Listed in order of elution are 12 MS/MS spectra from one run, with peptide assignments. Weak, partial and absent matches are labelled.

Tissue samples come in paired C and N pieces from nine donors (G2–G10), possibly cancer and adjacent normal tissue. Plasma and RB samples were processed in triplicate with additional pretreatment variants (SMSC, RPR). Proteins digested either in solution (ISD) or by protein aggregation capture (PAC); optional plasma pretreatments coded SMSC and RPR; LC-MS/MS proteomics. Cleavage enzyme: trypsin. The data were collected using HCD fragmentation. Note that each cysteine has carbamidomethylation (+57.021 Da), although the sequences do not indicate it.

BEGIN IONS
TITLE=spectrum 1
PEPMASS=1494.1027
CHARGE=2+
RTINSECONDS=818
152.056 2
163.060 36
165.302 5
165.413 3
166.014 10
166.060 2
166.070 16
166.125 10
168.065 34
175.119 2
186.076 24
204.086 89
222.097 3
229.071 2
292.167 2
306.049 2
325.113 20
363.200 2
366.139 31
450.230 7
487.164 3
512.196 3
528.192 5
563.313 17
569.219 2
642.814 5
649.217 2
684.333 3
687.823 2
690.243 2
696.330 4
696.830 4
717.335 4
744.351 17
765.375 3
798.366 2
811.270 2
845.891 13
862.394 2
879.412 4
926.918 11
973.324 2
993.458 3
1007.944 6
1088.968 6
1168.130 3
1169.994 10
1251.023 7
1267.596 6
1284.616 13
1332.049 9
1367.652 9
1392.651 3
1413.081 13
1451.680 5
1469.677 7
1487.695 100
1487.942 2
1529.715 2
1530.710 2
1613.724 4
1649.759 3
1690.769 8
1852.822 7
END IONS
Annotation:
175.119,y1 +R
363.200,y3 +ST
450.230,y4 +S
563.313,y5 +I
765.375,y7 +SD
879.412,y8 +N
993.458,y9 +N
292.167,b2 +YK
862.394,y8-NH3
168.065,ox HexNAc-2H2O
186.076,ox HexNAc-H2O
204.086,ox HexNAc
366.139,ox HexHexNAc
528.192,ox Hex2HexNAc
642.814,Y0^2
744.351,Y1^2
845.891,Y2^2
926.918,Y3^2
1007.944,Y4^2
1088.968,Y5^2
1284.616,Y0
1487.695,Y1
1690.769,Y2
1852.822,Y3
Candidate: YKN[Glycan:HexNAc2Hex8]NSDISSTR (0.90)
Theoretical neutral mass: 2986.1919 Da
Explained intensity: 64%

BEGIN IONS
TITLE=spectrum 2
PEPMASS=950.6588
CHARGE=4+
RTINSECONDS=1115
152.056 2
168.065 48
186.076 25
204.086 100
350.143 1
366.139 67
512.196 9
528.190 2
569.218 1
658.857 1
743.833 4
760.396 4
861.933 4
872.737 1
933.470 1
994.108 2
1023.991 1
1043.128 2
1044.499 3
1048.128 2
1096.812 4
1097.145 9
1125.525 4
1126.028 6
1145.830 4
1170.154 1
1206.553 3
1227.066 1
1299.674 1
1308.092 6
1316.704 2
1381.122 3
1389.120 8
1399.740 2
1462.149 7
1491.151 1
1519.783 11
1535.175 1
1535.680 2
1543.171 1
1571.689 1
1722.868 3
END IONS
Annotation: none made
Candidate: not identified

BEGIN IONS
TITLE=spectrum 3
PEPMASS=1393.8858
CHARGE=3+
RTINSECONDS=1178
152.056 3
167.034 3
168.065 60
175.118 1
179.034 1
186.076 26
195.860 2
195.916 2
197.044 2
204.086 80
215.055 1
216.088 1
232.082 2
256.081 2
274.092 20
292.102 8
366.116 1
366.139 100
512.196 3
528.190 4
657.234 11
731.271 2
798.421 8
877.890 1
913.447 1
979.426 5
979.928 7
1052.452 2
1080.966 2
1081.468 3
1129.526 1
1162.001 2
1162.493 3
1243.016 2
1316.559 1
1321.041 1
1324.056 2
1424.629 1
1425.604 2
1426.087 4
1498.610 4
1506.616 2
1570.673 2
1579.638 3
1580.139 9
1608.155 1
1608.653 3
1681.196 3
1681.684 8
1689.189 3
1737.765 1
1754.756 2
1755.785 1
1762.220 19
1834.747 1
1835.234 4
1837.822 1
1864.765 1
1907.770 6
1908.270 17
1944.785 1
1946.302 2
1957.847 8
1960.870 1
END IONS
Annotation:
175.118,y1 +R
798.421,y7
913.447,y8 +D
1129.526,y10 +SE
168.065,ox HexNAc-2H2O
186.076,ox HexNAc-H2O
204.086,ox HexNAc
274.092,ox NeuAc-H2O
292.102,ox NeuAc
366.139,ox HexHexNAc
512.196,ox HexHexNAcFuc
528.190,ox Hex2HexNAc
657.234,ox HexHexNAcNeuAc
877.890,Y0^2
979.426,Y1^2
1052.452,Y1+Fuc^2
1080.966,Y2^2
1162.001,Y3^2
1243.016,Y4^2
1324.056,Y5^2
1754.756,Y0
1957.847,Y1
979.928,Y1^2 M+1
1081.468,Y2^2 M+1
1162.493,Y3^2 M+1
Candidate: GYYN[Glycan:HexNAc5Hex6Fuc1NeuAc1]QSEDGSHTLQR (0.90)
Theoretical neutral mass: 4178.6327 Da
Explained intensity: 74%

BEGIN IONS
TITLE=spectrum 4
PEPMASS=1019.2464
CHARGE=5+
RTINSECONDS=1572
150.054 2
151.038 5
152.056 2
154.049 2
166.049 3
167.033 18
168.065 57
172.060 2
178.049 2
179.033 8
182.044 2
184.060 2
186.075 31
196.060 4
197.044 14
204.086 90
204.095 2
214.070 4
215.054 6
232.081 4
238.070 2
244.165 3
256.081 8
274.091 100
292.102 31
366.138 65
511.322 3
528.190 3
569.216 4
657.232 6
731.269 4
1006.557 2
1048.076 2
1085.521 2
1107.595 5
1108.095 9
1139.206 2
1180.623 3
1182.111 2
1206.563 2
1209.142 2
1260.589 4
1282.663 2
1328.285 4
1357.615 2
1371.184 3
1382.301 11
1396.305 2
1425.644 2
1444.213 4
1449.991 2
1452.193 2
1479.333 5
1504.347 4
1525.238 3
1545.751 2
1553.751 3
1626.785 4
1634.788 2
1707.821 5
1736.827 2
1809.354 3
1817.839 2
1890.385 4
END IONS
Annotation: none made
Candidate: none found

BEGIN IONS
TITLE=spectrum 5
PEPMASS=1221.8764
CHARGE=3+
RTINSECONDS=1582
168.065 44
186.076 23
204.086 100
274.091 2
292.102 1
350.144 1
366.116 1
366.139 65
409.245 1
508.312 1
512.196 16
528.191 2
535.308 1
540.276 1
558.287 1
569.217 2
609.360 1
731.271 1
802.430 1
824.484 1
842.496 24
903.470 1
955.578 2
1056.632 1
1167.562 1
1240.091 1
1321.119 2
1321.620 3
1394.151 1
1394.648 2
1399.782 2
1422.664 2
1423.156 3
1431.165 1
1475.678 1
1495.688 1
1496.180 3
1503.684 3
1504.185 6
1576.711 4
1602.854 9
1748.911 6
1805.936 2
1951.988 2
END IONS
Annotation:
535.308,y5
842.496,y8 +PPI
955.578,y9 +L
1056.632,y10 +T
558.287,b6
824.484,y8-H2O
540.276,b6-H2O
168.065,ox HexNAc-2H2O
186.076,ox HexNAc-H2O
204.086,ox HexNAc
274.091,ox NeuAc-H2O
292.102,ox NeuAc
366.139,ox HexHexNAc
512.196,ox HexHexNAcFuc
528.191,ox Hex2HexNAc
903.470,Y2^2
1399.782,Y0
1602.854,Y1
1748.911,Y1+Fuc
1805.936,Y2
1951.988,Y2+Fuc
409.245,internal TLPP
508.312,internal PPITV
609.360,internal PPITVT
Candidate: ASN[Glycan:HexNAc5Hex5Fuc1NeuAc1]ATLPPITVTSK via the M+1 peak (0.90)
Theoretical neutral mass: 3661.5862 Da
Explained intensity: 88%

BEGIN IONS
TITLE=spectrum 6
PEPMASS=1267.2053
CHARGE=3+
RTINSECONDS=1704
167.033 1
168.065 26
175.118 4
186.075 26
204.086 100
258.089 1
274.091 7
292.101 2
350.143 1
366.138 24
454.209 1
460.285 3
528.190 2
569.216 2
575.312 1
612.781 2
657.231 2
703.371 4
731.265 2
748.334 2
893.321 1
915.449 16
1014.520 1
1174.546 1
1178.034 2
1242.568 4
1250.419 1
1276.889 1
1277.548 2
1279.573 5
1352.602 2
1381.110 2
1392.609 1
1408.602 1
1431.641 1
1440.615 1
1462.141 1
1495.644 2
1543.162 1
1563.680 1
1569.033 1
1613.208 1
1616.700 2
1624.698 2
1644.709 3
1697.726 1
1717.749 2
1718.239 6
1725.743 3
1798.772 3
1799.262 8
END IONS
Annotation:
175.118,y1 +R
460.285,y4 +TAI
575.312,y5 +D
703.371,y6 +Q
915.449,y8 +PD
1014.520,y9 +V
1174.546,y10 +C
1408.602,y12 +SM[Oxidation]
1495.644,y13 +S
1440.615,b13
1431.641,y13-CH4SO
1277.548,b12-CH4SO
168.065,ox HexNAc-2H2O
186.075,ox HexNAc-H2O
204.086,ox HexNAc
366.138,ox HexHexNAc
528.190,ox Hex2HexNAc
1178.034,Y0^2
1279.573,Y1^2
1352.602,Y1+Fuc^2
1381.110,Y2^2
1462.141,Y3^2
1543.162,Y4^2
Candidate: GLTFQQNASSM[Oxidation]CVPDQDTAIR carrying about 1445 Da of N-glycan of unsettled composition (0.90)

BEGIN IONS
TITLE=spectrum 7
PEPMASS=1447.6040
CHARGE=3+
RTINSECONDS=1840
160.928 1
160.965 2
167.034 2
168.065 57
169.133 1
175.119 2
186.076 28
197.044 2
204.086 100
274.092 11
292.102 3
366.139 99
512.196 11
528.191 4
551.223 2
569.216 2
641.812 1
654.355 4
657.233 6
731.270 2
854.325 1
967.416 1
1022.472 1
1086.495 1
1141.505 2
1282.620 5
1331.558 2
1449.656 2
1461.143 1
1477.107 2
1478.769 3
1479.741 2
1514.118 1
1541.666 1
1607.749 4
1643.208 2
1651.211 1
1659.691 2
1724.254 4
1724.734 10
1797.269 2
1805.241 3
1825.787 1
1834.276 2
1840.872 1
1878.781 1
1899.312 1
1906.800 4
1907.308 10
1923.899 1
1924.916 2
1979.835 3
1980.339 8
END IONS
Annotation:
175.119,y1 +R
551.223,y4 +CSE
854.325,y7 +TSD
967.416,y8 +L
1449.656,y13-H2O
168.065,ox HexNAc-2H2O
186.076,ox HexNAc-H2O
204.086,ox HexNAc
366.139,ox HexHexNAc
512.196,ox HexHexNAcFuc
528.191,ox Hex2HexNAc
1022.472,Y1^2
1840.872,Y0
Candidate: YLPVNSSLLTSDCSER with an N-glycan of about 2499 Da, composition not settled, taking the precursor as the M+1 isotope peak (0.90)

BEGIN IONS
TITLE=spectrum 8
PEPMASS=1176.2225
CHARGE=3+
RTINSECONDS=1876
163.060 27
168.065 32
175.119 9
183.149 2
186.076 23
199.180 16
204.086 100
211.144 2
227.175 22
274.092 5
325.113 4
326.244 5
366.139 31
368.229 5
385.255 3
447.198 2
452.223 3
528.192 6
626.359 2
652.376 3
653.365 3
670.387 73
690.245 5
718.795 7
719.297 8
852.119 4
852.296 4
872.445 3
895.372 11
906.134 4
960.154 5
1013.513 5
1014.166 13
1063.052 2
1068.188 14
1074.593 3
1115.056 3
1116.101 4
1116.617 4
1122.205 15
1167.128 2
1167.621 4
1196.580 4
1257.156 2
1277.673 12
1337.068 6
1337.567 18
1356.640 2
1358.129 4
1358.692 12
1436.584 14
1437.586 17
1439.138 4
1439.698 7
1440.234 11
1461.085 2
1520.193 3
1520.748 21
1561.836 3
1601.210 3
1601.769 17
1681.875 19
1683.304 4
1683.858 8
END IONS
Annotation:
175.119,y1 +R
385.255,y3 +PL
670.387,y6 +PTS
872.445,y8 +SD
227.175,b2 +II
326.244,b3 +V
368.229,y3-NH3
652.376,y6-H2O
653.365,y6-NH3
199.180,a2
168.065,ox HexNAc-2H2O
186.076,ox HexNAc-H2O
204.086,ox HexNAc
366.139,ox HexHexNAc
528.192,ox Hex2HexNAc
852.119,Y2^3
906.134,Y3^3
960.154,Y4^3
1014.166,Y5^3
1074.593,Y0^2
1277.673,Y2^2
1358.692,Y3^2
1520.748,Y5^2
183.149,internal PL-CO
211.144,internal PL
Candidate: IIVPLNNREN[Glycan:HexNAc2Hex6]ISDPTSPLR (0.90)
Theoretical neutral mass: 3525.6456 Da
Explained intensity: 60%

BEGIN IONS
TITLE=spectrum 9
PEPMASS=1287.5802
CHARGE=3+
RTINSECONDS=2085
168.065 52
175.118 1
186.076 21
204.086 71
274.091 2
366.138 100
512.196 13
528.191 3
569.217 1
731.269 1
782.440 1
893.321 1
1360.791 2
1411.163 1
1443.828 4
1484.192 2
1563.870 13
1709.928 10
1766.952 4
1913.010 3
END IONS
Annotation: none made
Candidate: no peptide assigned

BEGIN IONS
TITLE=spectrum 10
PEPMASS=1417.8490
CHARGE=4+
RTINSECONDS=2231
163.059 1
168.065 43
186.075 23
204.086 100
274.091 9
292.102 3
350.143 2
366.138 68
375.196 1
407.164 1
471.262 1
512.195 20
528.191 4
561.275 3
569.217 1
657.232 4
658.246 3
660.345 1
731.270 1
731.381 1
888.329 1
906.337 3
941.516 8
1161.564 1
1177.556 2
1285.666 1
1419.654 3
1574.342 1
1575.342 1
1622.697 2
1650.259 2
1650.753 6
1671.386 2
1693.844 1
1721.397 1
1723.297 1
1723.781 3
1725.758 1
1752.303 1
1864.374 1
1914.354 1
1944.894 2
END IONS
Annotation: none made
Candidate: unidentified

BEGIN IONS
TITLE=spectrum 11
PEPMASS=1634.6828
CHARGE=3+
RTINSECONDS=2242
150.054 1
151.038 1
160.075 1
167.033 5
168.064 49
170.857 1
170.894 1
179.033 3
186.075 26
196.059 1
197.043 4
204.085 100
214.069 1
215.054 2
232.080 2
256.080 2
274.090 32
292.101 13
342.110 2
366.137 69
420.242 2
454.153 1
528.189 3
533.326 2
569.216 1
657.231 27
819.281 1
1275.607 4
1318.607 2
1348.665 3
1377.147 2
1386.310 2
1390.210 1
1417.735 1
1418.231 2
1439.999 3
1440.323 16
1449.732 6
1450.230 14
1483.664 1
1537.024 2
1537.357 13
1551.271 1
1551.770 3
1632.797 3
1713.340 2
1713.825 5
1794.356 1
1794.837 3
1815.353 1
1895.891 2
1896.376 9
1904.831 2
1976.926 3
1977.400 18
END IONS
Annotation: none made
Candidate: no confident match

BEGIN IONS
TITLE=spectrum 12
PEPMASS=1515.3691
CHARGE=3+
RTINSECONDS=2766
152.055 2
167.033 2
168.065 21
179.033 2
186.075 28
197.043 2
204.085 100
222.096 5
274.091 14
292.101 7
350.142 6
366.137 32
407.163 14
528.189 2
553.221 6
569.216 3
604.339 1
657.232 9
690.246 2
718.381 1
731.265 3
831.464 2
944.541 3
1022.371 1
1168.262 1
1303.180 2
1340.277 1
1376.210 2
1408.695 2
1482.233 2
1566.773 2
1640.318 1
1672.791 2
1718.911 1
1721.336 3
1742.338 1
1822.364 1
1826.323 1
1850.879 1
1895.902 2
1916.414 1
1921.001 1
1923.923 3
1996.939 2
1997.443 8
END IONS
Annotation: none made
Candidate: unidentified